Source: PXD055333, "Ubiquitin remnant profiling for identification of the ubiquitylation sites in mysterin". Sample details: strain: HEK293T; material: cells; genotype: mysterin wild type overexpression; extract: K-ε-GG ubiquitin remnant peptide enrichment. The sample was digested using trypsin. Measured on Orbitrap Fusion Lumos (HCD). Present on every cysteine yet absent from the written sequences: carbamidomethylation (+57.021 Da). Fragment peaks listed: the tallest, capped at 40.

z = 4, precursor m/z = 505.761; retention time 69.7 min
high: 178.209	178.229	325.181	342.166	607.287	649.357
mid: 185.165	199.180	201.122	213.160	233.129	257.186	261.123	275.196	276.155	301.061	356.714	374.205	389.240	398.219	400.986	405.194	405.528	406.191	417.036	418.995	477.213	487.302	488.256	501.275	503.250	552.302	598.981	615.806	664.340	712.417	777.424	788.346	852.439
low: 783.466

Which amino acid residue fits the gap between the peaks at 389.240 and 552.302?
gap=163.062; residue=tyrosine (Y); residue mass=163.063

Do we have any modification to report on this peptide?
Yes, it carries a diglycine remnant of ubiquitin on K7.

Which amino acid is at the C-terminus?
K, that is, lysine.

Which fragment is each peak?
276.155 y2
389.240 y3
552.302 y4
649.357 y5
325.181 y5 2+
398.219 b3
788.346 b6
374.205 internal-IPY
503.250 internal-PYLE

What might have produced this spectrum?
FLHCTEK(gg)DLIPYLEK (very strong)